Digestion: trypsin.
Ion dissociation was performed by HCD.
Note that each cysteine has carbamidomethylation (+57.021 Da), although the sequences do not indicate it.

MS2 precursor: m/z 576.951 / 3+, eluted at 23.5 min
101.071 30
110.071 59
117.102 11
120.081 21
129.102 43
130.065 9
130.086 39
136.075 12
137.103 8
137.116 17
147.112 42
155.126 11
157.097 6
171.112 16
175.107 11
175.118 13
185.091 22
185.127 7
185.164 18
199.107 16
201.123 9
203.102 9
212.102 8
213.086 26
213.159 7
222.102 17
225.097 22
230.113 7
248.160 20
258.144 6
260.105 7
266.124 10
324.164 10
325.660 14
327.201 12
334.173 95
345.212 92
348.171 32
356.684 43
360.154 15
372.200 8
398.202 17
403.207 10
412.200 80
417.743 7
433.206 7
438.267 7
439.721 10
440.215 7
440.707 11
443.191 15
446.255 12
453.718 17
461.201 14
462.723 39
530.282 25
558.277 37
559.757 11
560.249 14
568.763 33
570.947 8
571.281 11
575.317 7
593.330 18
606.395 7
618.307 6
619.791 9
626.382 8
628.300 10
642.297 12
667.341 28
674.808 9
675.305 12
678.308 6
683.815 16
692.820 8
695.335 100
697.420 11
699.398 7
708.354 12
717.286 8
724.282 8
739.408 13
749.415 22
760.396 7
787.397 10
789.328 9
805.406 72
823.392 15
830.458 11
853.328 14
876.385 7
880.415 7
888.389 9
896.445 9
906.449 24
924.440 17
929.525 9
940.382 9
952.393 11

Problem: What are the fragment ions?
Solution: 147.11 = y1 +K, 248.16 = y2 +T, 345.21 = y3 +P, 446.26 = y4 +T, 593.33 = y5 +F, 708.35 = y6 +D, 805.41 = y7 +P, 403.21 = y7 2+, 906.45 = y8 +T, 372.20 = b3 +RQS, 558.28 = b4 +W, 695.34 = b5 +H, 348.17 = b5 2+, 823.39 = b6 +Q, 412.20 = b6 2+, 924.44 = b7 +T, 462.72 = b7 2+, 568.76 = b9 2+ +PD, 642.30 = b10 2+ +F, 692.82 = b11 2+ +T, 129.10 = y1-H2O, 130.09 = y1-NH3, 327.20 = y3-H2O, 575.32 = y5-H2O, 787.40 = y7-H2O, 678.31 = b5-NH3, 453.72 = b7-H2O 2+, 559.76 = b9-H2O 2+, 560.25 = b9-NH3 2+, 683.82 = b11-H2O 2+, 530.28 = a4, 667.34 = a5, 896.45 = a7, 570.95 = prec-H2O 3+, 571.28 = prec-NH3 3+, 171.11 = TP-CO internal, 185.09 = PD-CO internal, 199.11 = TP internal, 212.10 = QT-H2O internal, 213.09 = PD internal, 230.11 = QT internal, 266.12 = HQ internal, 360.15 = PDF internal, 461.20 = TPDF internal, 101.07 = Q immonium, 110.07 = H immonium, 120.08 = F immonium

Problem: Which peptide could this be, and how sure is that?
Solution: RQSWHQTPDFTPTK
Estimated confidence: 99%
Other contenders: n/a

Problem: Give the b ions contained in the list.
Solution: b3, b4, b5, b6, b7, b9, b10 and b11.

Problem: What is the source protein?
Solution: Zinc fingers and homeoboxes protein 3 (ZHX3, Q9H4I2), residues 602 to 615.